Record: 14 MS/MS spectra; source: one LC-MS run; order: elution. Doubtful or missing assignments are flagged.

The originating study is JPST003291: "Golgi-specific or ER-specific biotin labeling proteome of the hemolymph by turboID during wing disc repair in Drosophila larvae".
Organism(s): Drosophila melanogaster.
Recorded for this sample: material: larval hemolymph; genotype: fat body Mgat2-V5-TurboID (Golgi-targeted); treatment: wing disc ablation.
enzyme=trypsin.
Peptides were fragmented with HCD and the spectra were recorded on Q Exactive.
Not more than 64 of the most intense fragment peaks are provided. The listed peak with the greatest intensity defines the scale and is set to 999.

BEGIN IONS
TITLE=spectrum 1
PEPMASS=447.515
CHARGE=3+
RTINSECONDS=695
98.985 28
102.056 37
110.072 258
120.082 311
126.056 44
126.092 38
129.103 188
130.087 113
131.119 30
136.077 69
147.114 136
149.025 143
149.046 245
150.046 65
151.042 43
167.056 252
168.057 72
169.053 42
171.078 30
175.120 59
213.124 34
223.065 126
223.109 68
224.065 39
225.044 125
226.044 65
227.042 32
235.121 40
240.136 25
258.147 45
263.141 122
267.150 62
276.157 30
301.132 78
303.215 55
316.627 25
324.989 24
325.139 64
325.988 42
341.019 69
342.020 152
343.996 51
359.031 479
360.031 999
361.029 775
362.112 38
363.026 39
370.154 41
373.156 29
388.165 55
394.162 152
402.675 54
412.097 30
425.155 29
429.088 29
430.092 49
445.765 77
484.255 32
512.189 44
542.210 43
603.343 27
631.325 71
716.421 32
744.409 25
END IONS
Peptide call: SYHPETNSC[+45.9877]EK
How sure: fair
Precursor neutral mass: 1339.523 Da
Fragment assignments:
102.056,immonium E
110.072,immonium H
129.103,y1-18
130.087,y1-17
136.077,immonium Y
147.114,y1
223.109,a2
258.147,y2-18
276.157,y2
370.154,b3-18
388.165,b3
425.155,y3
512.189,y4

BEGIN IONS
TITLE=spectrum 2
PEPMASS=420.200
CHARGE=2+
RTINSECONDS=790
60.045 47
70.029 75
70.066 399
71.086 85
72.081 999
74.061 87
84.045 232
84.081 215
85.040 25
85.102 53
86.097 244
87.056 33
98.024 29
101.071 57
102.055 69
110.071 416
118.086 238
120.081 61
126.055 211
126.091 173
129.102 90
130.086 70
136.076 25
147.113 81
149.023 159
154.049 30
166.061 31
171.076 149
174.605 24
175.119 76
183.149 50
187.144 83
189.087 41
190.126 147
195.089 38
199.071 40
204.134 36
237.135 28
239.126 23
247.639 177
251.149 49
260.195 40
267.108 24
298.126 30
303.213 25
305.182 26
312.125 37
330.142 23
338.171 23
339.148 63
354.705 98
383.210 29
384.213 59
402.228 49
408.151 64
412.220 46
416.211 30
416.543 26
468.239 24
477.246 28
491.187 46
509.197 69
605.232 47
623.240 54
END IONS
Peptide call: (+26)-DEHTNVV
How sure: tentative
Precursor neutral mass: 838.385 Da
Fragment assignments:
72.081,immonium V
74.061,immonium T
84.045,immonium E-18
87.056,immonium N
102.055,immonium E
110.071,immonium H
118.086,y1
312.125,b5^2
408.151,b3
491.187,b4-18
509.197,b4
605.232,b5-18
623.240,b5

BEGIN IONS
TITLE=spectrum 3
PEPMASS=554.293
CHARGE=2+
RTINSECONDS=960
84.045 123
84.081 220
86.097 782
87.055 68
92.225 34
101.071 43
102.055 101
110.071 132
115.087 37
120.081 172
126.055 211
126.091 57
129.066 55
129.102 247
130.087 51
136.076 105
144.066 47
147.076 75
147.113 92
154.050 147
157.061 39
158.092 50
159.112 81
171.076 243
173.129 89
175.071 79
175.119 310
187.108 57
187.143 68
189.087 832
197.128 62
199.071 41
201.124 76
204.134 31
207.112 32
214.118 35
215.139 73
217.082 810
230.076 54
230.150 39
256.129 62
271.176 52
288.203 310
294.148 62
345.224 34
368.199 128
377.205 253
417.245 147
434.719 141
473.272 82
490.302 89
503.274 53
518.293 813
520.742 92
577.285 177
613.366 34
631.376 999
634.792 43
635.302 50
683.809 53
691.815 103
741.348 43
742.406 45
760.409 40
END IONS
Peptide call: unknown
Precursor neutral mass: 1106.571 Da

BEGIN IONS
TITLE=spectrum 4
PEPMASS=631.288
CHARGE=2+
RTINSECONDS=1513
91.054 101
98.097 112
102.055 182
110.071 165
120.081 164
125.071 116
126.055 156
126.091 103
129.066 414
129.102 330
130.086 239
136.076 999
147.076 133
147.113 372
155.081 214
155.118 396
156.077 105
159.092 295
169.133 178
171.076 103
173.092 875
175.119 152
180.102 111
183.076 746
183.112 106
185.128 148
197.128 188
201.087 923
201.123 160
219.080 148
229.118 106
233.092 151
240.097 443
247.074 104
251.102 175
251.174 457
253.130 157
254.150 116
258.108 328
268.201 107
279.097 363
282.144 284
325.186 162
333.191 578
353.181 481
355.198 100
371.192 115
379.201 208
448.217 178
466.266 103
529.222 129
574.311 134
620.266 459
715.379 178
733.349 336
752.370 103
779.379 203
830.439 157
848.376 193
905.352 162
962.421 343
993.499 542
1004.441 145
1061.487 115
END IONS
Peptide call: (+26)-SSVNDIGDDWK
How sure: good
PTMs: an acetaldehyde adduct on the N-terminus
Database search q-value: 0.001
Precursor neutral mass: 1260.561 Da
Fragment assignments:
129.102,y1-18
130.086,y1-17
147.113,y1
159.092,immonium W
173.092,a2
183.076,b2-18
201.087,b2
282.144,b3-18
333.191,y2
448.217,y3
529.222,b5
620.266,y5
733.349,y6
848.376,y7
962.421,y8
1061.487,y9

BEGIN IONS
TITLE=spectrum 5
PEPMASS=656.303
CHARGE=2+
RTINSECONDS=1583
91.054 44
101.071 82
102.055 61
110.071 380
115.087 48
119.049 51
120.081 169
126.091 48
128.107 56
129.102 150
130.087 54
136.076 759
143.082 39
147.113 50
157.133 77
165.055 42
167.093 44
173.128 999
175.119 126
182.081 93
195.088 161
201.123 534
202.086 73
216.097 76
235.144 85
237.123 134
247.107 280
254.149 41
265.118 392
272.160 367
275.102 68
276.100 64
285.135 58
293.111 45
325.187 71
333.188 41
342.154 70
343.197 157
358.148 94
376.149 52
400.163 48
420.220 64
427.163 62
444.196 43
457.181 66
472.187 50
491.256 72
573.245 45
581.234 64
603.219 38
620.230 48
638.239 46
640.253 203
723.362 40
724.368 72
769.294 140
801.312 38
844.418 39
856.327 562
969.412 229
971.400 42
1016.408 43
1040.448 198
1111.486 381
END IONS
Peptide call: TVAALSEC[+45.9877]ASTGR
How sure: good
Precursor neutral mass: 1310.591 Da
Fragment assignments:
102.055,immonium E
115.087,internal AA-28
143.082,internal AA
173.128,a2
175.119,y1
201.123,b2
254.149,b3-18
272.160,b3
325.187,b4-18
333.188,y3
343.197,b4
376.149,y7-18^2
420.220,y4
491.256,y5
640.253,y6
769.294,y7
856.327,y8
969.412,y9
1040.448,y10
1111.486,y11

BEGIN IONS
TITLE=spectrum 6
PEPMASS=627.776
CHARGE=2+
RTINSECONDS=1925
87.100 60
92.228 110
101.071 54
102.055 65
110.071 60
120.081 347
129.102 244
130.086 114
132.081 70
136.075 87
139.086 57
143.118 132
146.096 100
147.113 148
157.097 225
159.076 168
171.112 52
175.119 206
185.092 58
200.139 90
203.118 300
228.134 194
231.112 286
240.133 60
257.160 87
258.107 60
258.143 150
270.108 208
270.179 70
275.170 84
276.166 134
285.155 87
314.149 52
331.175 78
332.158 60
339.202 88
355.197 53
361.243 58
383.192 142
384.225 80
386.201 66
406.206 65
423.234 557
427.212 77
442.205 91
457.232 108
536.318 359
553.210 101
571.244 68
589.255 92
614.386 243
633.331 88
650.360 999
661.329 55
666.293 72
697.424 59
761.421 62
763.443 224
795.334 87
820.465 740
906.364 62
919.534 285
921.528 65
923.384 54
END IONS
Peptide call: [+26.0157]-FGTQELC[+45.9877]EQK
How sure: speculative
Precursor neutral mass: 1253.537 Da
Fragment assignments:
101.071,immonium Q
102.055,immonium E
120.081,immonium F
129.102,y1-18
130.086,y1-17
146.096,a1
147.113,y1
203.118,a2
231.112,b2
257.160,y2-18
258.143,y2-17
275.170,y2
314.149,b3-18
332.158,b3
386.201,y3-18
442.205,b4-18
553.210,y4
571.244,b5-18
589.255,b5
666.293,y5
795.334,y6
906.364,y7-17
923.384,y7

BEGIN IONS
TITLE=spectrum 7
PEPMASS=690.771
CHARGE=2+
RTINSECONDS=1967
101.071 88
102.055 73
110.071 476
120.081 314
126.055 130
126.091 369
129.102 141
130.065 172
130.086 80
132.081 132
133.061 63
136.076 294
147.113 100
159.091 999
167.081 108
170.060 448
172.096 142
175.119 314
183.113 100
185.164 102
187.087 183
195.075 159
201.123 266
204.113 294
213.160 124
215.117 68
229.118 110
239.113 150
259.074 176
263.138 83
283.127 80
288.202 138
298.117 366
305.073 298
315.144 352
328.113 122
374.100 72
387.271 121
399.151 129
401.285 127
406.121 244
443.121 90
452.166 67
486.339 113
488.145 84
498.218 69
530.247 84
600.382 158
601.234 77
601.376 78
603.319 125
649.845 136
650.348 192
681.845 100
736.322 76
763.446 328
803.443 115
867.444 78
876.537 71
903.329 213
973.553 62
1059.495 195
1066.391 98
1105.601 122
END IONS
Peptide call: WQYPDDAVTHC[+45.9877]
How sure: tentative
Precursor neutral mass: 1379.527 Da
Fragment assignments:
101.071,immonium Q
110.071,immonium H
136.076,immonium Y
159.091,immonium W
298.117,b2-17
305.073,y2
315.144,b2
328.113,internal PDD
399.151,internal PDDA
406.121,y3
452.166,y8^2
498.218,internal PDDAV
903.329,y8
1066.391,y9

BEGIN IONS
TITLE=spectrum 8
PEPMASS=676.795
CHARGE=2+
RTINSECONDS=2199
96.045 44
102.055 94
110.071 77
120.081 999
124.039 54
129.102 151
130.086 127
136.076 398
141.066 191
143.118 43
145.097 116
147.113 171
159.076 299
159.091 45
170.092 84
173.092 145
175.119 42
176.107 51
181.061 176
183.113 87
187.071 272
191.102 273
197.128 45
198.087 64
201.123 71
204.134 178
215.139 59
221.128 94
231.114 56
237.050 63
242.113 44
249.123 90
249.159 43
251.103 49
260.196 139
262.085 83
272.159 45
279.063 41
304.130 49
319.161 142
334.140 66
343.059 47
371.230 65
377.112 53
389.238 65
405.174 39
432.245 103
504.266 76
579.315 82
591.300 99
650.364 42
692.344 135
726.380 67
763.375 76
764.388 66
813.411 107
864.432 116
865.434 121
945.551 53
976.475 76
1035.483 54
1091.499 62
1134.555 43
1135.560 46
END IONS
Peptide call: NM(ox)DYSFFLDGK
How sure: firm
PTMs: oxidation on M2
Formula: C61H85N13O20S
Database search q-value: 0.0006
Precursor neutral mass: 1351.575 Da
Fragment assignments:
120.081,immonium F
129.102,y1-18
130.086,y1-17
136.076,immonium Y
147.113,y1
198.087,b2-64
204.134,y2
262.085,b2
319.161,y3
377.112,b3
432.245,y4
579.315,y5
726.380,y6
813.411,y7
976.475,y8
1091.499,y9

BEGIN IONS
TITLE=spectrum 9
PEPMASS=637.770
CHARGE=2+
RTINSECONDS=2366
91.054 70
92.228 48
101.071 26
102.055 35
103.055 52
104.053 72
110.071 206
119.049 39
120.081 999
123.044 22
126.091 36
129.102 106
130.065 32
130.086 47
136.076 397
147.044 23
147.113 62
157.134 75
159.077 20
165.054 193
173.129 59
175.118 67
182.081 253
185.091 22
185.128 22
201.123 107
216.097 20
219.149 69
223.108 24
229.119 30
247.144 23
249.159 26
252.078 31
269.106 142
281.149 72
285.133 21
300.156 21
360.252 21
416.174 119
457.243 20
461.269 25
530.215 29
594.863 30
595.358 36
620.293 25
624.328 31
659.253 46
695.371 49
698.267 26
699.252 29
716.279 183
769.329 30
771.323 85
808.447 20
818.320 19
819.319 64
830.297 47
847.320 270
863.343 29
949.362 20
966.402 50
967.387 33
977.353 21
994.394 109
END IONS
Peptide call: MHFNEGMFVY
How sure: firm
PTMs: none
Formula: C59H79N13O15S2
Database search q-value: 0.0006
Precursor neutral mass: 1273.525 Da
Fragment assignments:
102.055,immonium E
104.053,immonium M
110.071,immonium H
120.081,immonium F
136.076,immonium Y
182.081,y1
219.149,internal FV-28
247.144,internal FV
269.106,b2
281.149,y2
285.133,internal HF
416.174,b3
530.215,b4
659.253,b5
698.267,b6-18
699.252,b6-17
716.279,b6
819.319,a7
830.297,b7-17
847.320,b7
977.353,b8-17
994.394,b8

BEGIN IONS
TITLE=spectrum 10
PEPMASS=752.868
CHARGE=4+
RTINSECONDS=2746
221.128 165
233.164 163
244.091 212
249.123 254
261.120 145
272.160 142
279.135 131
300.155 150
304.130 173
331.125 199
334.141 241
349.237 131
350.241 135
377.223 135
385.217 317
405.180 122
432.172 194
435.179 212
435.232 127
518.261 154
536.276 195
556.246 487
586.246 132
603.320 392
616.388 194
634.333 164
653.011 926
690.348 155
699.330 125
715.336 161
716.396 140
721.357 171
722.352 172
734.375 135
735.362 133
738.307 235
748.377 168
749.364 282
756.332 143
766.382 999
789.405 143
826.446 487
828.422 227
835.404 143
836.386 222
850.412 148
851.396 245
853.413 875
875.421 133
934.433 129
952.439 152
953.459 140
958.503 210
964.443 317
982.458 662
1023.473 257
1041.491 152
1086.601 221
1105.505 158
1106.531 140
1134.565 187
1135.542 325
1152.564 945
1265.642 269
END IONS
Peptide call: GEFTGTYITAVTATSNEIK(ac)ESPLHGTQN
How sure: good
PTMs: acetylation on K19
Formula: C130H202N34O48
Precursor neutral mass: 3007.443 Da
Fragment assignments:
221.128,internal FT-28
244.091,y2-17
249.123,internal FT
261.120,y2
272.160,internal TAV
300.155,internal K(ac)E
331.125,internal SNE
334.141,b3
432.172,internal TSNE
435.179,b4
435.232,internal SPLH
556.246,y5
634.333,internal PLHGTQ
738.307,b7-18
748.377,prec-18^4
749.364,y7-17
756.332,b7
766.382,y7
835.404,y8-18
836.386,y8-17
851.396,b8-18
853.413,y8
875.421,y16-18^2
952.439,b9-18
964.443,y9-18
982.458,y9
1023.473,b10-18
1041.491,b10
1134.565,y10-18
1135.542,y10-17
1152.564,y10
1265.642,y11

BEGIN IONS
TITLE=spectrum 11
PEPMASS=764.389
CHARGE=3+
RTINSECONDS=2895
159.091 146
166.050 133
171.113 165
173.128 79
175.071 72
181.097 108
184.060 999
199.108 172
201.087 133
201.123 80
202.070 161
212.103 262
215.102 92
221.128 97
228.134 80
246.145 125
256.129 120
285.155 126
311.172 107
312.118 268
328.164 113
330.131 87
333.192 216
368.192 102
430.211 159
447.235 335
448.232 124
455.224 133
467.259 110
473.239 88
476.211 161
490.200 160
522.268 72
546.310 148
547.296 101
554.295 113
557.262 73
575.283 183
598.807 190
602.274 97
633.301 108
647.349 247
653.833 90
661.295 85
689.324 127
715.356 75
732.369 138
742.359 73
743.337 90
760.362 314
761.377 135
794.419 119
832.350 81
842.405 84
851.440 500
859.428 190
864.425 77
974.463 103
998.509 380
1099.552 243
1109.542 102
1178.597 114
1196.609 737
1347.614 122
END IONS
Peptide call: VDFGGVNAVDSSAQLLSGVQTVQ
How sure: good
PTMs: none
Formula: C98H159N27O36
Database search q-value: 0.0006
Precursor neutral mass: 2290.145 Da
Fragment assignments:
215.102,b2
228.134,y2-18
246.145,y2
476.211,b5
575.283,b6
689.324,b7
732.369,a8
743.337,b8-17
760.362,b8
842.405,b9-17
859.428,b9
974.463,b10
1347.614,b14

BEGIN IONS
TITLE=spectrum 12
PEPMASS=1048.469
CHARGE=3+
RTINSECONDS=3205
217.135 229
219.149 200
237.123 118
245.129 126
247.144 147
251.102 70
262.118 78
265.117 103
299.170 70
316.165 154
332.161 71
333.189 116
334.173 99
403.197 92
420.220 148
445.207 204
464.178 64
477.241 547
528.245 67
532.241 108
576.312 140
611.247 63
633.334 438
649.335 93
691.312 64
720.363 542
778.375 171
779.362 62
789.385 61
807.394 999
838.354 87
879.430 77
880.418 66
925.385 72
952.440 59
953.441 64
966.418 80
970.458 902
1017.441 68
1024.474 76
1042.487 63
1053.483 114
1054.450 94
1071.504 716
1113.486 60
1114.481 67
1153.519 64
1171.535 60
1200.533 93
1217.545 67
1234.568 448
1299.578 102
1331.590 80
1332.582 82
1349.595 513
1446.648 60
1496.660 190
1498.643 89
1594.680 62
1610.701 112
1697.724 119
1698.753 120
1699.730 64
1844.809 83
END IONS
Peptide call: FVSPFAETYEQFSNFDYTYSSGVGSGTR
How sure: firm
PTMs: none
Formula: C143H195N33O48
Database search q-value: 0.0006
Precursor neutral mass: 3142.385 Da
Fragment assignments:
217.135,internal PF-28
219.149,a2
237.123,internal TY-28
245.129,internal PF
247.144,b2
251.102,internal YS
262.118,internal NF
265.117,internal TY
316.165,b3-18
332.161,internal SPF
333.189,y3
334.173,b3
403.197,y4-17
420.220,y4
445.207,internal PFAE
464.178,internal SNFD
477.241,y5
576.312,y6
633.334,y7
649.335,b6
720.363,y8
778.375,b7
789.385,y9-18
807.394,y9
879.430,b8
952.440,y10-18
953.441,y10-17
966.418,y26^3
970.458,y10
1024.474,b9-18
1042.487,b9
1053.483,y11-18
1071.504,y11
1153.519,b10-18
1171.535,b10
1217.545,y12-17
1234.568,y12
1299.578,b11
1331.590,y13-18
1332.582,y13-17
1349.595,y13
1446.648,b12
1496.660,y14
1610.701,y15
1697.724,y16
1844.809,y17

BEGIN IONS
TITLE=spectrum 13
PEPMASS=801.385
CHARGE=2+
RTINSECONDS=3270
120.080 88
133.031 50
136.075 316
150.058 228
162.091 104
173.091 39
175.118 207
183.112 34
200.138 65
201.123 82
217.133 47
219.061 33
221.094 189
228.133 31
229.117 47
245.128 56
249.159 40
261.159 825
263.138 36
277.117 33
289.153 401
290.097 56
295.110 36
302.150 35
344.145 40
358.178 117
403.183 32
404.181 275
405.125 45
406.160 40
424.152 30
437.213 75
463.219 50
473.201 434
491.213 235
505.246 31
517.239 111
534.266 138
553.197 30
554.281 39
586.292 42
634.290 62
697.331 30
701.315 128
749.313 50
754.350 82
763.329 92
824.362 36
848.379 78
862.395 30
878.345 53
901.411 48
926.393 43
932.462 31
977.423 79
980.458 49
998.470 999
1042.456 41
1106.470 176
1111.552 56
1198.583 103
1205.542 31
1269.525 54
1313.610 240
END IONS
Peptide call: (+26)-YVDSLPFGYPFDR
How sure: good
PTMs: an acetaldehyde adduct on the N-terminus
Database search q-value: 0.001
Precursor neutral mass: 1600.755 Da
Fragment assignments:
120.080,immonium F
136.075,immonium Y
162.091,a1
175.118,y1
183.112,internal SL-18
201.123,internal SL
217.133,internal PF-28
245.128,internal PF
261.159,a2
289.153,b2
302.150,internal PFG
404.181,b3
437.213,y3
463.219,a4
473.201,b4-18
491.213,b4
517.239,y4-17
534.266,y4
697.331,y5
754.350,y6
901.411,y7
980.458,y8-18
998.470,y8
1111.552,y9
1198.583,y10
1313.610,y11

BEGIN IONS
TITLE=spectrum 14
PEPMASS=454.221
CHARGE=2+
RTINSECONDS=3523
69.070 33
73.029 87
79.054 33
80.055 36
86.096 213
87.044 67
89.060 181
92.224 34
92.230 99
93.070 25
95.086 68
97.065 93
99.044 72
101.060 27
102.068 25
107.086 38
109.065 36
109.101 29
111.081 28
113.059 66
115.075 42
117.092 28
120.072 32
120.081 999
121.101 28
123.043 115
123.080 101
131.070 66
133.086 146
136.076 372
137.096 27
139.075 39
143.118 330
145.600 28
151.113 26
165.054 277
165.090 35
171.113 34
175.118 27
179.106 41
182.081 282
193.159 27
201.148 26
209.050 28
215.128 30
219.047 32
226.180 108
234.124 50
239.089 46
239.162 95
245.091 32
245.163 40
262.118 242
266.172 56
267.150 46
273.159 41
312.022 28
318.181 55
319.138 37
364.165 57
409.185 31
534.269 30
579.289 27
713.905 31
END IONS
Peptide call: unassigned
Precursor neutral mass: 906.427 Da